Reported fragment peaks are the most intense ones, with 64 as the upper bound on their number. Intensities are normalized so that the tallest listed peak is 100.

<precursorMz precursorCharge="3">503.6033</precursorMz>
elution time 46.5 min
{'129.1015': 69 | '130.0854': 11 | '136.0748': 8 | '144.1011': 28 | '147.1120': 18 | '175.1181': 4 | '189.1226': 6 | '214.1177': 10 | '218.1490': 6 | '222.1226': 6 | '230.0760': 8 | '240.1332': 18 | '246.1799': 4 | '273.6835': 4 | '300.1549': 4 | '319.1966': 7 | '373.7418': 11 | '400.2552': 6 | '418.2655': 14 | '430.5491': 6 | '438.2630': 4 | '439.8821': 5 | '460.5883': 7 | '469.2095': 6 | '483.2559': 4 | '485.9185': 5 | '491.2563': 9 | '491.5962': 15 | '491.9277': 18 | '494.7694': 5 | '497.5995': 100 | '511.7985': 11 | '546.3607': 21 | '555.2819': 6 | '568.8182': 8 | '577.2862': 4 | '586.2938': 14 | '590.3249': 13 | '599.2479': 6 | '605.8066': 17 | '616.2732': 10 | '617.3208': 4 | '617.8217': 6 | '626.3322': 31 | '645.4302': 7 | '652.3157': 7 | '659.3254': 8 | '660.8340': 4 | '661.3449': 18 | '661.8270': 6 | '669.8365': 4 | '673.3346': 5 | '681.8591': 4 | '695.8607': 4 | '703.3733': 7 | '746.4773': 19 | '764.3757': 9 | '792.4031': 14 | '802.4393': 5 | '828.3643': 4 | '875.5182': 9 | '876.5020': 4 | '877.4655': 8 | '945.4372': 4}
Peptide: EKDNFETVKVTAK (99%)
Elemental formula: C66H109N17O23
Mass error: -0.1 ppm
Intensity explained: 58%
Bond coverage: 12 of 12
Neutral mass: 1507.788 Da
Ions assigned: 129.1015 y1-H2O; 130.0854 y1-NH3; 147.1120 y1; 218.1490 y2; 230.0760 internal DN; 240.1332 b2-H2O; 273.6835 y5++; 319.1966 y3; 373.7418 y7++; 400.2552 y4-H2O; 418.2655 y4; 438.2630 y8++; 460.5883 y12+++; 497.5995 p-H2O+++; 511.7985 y9++; 546.3607 y5; 568.8182 y10++; 616.2732 b5-H2O; 617.3208 y11-H2O++; 617.8217 y11-NH3++; 626.3322 y11++; 645.4302 y6; 673.3346 b12-NH3++; 746.4773 y7; 875.5182 y8; 945.4372 b8-H2O

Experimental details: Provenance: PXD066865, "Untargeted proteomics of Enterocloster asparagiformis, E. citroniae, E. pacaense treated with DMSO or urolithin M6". Conditions of this sample: material: cell lysate; treatment: vehicle (DMSO); time: 4 h. Digestion was done with trypsin. Spectra were acquired on Orbitrap Fusion.